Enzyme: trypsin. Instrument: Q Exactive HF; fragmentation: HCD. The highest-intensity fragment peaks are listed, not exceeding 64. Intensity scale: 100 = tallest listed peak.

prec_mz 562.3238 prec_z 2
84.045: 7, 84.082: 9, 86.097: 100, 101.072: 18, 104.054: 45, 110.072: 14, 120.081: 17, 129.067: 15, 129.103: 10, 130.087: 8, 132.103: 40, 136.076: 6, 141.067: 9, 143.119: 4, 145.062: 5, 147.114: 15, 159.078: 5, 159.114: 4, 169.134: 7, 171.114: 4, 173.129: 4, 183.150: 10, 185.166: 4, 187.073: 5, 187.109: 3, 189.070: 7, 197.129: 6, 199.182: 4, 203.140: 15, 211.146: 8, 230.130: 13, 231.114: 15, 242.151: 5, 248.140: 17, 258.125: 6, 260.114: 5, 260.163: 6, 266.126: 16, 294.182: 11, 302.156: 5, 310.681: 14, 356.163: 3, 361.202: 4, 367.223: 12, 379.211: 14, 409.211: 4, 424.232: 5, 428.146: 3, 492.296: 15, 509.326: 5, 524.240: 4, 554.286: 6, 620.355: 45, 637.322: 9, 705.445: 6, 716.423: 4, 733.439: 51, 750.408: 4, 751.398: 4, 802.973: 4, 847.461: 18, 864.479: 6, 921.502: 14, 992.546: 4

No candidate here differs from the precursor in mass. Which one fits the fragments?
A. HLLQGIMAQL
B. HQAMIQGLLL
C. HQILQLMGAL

C, peptide HQILQLMGAL.

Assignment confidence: 99%
Marked peaks: 132.103 = y1+; 203.140 = y2+; 260.163 = y3+; 266.126 = b2+; 379.211 = b3+; 492.296 = b4+; 620.355 = b5+; 310.681 = b5++; 733.439 = b6+; 367.223 = b6++; 864.479 = b7+; 921.502 = b8+; 992.546 = b9+; 242.151 = y3-H2O+; 361.202 = b3-H2O+; 847.461 = b7-NH3+; 424.232 = b7-NH3++; 705.445 = a6+; 129.067 = GA internal; 189.070 = MG internal; 302.156 = LMG internal; 84.045 = immonium Q-NH3; 86.097 = immonium L/I; 101.072 = immonium Q; 104.054 = immonium M; 110.072 = immonium H